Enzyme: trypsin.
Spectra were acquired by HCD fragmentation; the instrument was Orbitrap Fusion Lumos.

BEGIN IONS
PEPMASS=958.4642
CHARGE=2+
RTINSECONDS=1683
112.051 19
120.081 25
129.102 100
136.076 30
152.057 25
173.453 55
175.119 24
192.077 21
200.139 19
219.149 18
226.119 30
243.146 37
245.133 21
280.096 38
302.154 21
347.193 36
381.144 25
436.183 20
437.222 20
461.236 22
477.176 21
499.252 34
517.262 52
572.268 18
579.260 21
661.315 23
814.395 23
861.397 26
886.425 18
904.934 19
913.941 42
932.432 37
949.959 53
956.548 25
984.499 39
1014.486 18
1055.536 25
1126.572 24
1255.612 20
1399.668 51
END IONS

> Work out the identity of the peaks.
949.959 → parent-NH3++
517.262 → b(5)
1399.668 → y(14)
913.941 → b(18)++
984.499 → b(10)
932.432 → y(9)
243.146 → NK internal
347.193 → y(3)
499.252 → b(5)-H2O
861.397 → y(8)
1055.536 → b(11)
1126.572 → b(12)
661.315 → y(6)
814.395 → b(8)
461.236 → y(4)
1255.612 → b(13)
200.139 → b(2)
904.934 → b(18)-H2O++
572.268 → y(5)-H2O

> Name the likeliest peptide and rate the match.
KASETPAEAVAAEAENKEA
How sure: high

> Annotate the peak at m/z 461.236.
mz=461.236; ion=y(4); description=the last 4 residues (NKEA), charge 1+

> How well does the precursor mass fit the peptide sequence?
The expected m/z is 958.4658, making the error -1.7 ppm.

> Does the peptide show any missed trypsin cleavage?
n = 2; after K1 and K17.